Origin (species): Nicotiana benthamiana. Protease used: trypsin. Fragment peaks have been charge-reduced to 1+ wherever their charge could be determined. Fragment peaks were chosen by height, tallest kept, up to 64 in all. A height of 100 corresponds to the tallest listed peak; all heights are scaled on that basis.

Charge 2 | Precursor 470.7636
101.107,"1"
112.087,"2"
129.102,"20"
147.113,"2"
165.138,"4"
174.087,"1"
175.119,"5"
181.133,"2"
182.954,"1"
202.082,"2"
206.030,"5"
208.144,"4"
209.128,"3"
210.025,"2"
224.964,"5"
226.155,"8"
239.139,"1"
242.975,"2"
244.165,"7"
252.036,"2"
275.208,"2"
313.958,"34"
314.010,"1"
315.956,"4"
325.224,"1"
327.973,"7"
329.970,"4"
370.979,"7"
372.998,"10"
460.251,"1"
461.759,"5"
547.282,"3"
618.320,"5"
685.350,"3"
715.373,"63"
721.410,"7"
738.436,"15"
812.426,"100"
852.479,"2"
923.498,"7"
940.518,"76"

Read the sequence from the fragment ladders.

The precursor at m/z 470.7636, charge 2+, has a neutral mass of 939.513 Da.

For the y series, read from the C-terminus and start from water plus a proton (19.018):
y1 175.119: +156.101 = R
y(n) 460.251: +285.132 = possibly E + R, or V + W
y(n) 547.282: +87.031 = S
y(n) 618.320: +71.038 = A
y(n) 715.373: +97.053 = P
y(n) 812.426: +97.053 = P
Remaining mass between the last y ion and MH+: 128.09 = K

Partial sequence: KPPAS(285.132 Da)R.

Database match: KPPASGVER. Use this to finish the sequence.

GVE accounts for the 285.132 gap (calc. 285.132).
Calculated mass 939.514 Da; observed 939.513 Da.

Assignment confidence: 99%
Fragment assignments:
101.107	a1
112.087	imm. R-NH3
175.119	y1
208.144	b2-H2O
209.128	b2-NH3
226.155	b2
460.251	y4
461.759	parent-H2O++
547.282	y5
618.320	y6
715.373	y7
812.426	y8
940.518	parent